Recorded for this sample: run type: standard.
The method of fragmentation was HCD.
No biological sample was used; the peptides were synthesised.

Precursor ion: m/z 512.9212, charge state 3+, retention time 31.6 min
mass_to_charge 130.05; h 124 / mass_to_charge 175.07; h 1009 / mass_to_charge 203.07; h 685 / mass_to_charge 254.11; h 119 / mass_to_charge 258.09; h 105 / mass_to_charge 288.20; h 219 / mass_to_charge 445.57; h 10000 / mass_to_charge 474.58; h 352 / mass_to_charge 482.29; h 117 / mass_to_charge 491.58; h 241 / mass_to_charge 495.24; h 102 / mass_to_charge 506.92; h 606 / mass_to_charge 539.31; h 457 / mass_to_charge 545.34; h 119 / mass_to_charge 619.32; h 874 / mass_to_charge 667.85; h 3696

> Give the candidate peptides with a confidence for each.
DSPC[Carbamidomethyl]NSFAIKEIR - confident, 99%

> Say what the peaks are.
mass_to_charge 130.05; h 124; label n/a / mass_to_charge 175.07; h 1009; label a2 / mass_to_charge 203.07; h 685; label b2 / mass_to_charge 254.11; h 119; label n/a / mass_to_charge 258.09; h 105; label internal PC[Carbamidomethyl] / mass_to_charge 288.20; h 219; label y2 / mass_to_charge 445.57; h 10000; label y11(3+) / mass_to_charge 474.58; h 352; label y12(3+) / mass_to_charge 482.29; h 117; label y8(2+) / mass_to_charge 491.58; h 241; label n/a / mass_to_charge 495.24; h 102; label n/a / mass_to_charge 506.92; h 606; label parent-18(3+) / mass_to_charge 539.31; h 457; label y9(2+) / mass_to_charge 545.34; h 119; label y4 / mass_to_charge 619.32; h 874; label y10(2+) / mass_to_charge 667.85; h 3696; label y11(2+)